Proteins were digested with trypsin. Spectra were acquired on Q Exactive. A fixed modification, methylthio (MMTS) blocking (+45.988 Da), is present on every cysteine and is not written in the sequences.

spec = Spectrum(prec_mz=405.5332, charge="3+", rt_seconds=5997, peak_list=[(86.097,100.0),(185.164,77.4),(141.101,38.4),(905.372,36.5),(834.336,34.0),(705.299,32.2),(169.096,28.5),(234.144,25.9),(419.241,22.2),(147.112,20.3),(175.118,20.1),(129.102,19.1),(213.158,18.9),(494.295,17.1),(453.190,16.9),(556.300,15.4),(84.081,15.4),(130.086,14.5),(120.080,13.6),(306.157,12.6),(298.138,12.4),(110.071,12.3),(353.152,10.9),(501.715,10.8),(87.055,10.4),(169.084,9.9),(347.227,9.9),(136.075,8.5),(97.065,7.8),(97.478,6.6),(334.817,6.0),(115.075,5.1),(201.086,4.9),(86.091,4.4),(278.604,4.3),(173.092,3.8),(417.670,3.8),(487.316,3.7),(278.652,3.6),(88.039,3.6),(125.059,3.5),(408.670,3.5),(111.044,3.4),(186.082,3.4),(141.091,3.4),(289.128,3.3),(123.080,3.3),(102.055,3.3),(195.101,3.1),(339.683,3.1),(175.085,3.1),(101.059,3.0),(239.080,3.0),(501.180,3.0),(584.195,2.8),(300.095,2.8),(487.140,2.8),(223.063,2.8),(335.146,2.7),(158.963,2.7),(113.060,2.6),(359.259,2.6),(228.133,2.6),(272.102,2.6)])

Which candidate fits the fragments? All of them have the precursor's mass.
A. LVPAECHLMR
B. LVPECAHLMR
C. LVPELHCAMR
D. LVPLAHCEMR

A.

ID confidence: confident
Matched peaks: 86.10 imm L/I; 102.06 imm E; 110.07 imm H; 141.10 int(PA-CO); 169.10 int(PA); 173.09 int(AE-CO); 175.12 y1; 185.16 a2; 201.09 int(AE); 213.16 b2; 278.65 y4²⁺; 289.13 y2-NH3; 298.14 int(PAE); 306.16 y2; 353.15 y5²⁺; 408.67 y6-H2O²⁺; 417.67 y6²⁺; 419.24 y3; 453.19 y7²⁺; 487.14 int(AECH); 501.72 y8²⁺; 556.30 y4; 584.20 int(PAECH); 705.30 y5; 834.34 y6; 905.37 y7